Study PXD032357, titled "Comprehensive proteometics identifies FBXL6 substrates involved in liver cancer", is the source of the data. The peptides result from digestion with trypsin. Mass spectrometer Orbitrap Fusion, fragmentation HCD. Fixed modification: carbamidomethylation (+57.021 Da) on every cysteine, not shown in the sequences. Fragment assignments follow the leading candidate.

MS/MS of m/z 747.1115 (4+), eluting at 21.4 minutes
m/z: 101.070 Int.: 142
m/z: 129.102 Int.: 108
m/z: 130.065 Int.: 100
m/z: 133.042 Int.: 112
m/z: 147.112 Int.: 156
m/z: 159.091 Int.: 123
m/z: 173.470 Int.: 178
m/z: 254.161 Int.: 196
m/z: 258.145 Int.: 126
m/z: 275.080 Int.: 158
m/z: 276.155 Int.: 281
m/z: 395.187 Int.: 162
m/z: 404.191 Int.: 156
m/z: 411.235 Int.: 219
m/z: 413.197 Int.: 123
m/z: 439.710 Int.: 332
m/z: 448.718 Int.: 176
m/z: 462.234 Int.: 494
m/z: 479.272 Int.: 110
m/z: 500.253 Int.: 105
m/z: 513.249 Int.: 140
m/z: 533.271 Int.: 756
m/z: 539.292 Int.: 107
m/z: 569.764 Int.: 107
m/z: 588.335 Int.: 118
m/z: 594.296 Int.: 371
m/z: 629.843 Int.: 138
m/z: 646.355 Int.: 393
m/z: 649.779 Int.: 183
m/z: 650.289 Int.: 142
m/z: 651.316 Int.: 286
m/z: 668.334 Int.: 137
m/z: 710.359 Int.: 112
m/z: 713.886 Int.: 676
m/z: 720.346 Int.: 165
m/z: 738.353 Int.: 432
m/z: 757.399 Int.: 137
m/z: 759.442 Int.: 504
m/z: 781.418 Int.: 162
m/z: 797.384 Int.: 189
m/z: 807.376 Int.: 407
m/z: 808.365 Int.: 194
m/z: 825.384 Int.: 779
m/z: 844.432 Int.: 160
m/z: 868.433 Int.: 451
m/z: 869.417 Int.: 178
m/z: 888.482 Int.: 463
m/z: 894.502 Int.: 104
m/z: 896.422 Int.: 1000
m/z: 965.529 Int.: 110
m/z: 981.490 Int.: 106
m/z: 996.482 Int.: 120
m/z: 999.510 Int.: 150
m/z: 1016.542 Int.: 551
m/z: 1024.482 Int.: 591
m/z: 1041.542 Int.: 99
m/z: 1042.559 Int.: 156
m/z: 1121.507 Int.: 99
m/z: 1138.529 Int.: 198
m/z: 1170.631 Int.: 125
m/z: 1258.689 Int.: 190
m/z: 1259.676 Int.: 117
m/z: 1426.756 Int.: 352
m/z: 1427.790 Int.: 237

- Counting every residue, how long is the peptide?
  A total of 26 residues.

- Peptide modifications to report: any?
  Yep: a diglycine remnant of ubiquitin on K18.

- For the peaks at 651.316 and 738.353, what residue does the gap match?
  The interval measures 87.037 and matches serine (S), residue mass 87.032.

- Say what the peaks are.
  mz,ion
147.112,y(1)
276.155,y(2)
462.234,y(3)
533.271,y(4)
646.355,y(5)
759.442,y(6)
888.482,y(7)
1016.542,y(8)
1258.689,y(9)
629.843,y(9)²⁺
1426.756,y(11)
713.886,y(11)²⁺
757.399,y(12)²⁺
844.432,y(14)²⁺
254.161,b(2)
479.272,b(4)
594.296,b(5)
651.316,b(6)
738.353,b(7)
825.384,b(8)
413.197,b(8)²⁺
896.422,b(9)
448.718,b(9)²⁺
1024.482,b(10)
1138.529,b(11)
569.764,b(11)²⁺
649.779,b(12)²⁺
129.102,y(1)-H2O
258.145,y(2)-H2O
999.510,y(8)-NH3
500.253,y(8)-NH3²⁺
720.346,b(7)-H2O
807.376,b(8)-H2O
808.365,b(8)-NH3
404.191,b(8)-H2O²⁺
439.710,b(9)-H2O²⁺
1121.507,b(11)-NH3
710.359,a(7)
797.384,a(8)
868.433,a(9)
996.482,a(10)
275.080,internal NC
411.235,internal PAK(+114.04)
539.292,internal PAK(+114.04)Q
668.334,internal PAK(+114.04)QE
781.418,internal PAK(+114.04)QEL
101.070,imm(Q)
133.042,imm(C(cam))
159.091,imm(W)

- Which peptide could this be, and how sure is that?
  RPPQDGSSAQNCSSSPAK(+114.04)QELIAWEK (confidence 99%)

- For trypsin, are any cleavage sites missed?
  The peptide contains none.

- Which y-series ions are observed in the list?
  y1, y2, y3, y4, y5, y6, y7, y8, y9, y11, y12 and y14.

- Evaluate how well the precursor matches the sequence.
  The error is +4.1 ppm, given a calculated m/z of 747.1084.

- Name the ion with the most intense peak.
  Assignment for m/z 896.422: b(9), i.e. the first 9 residues (RPPQDGSSA), charge 1+.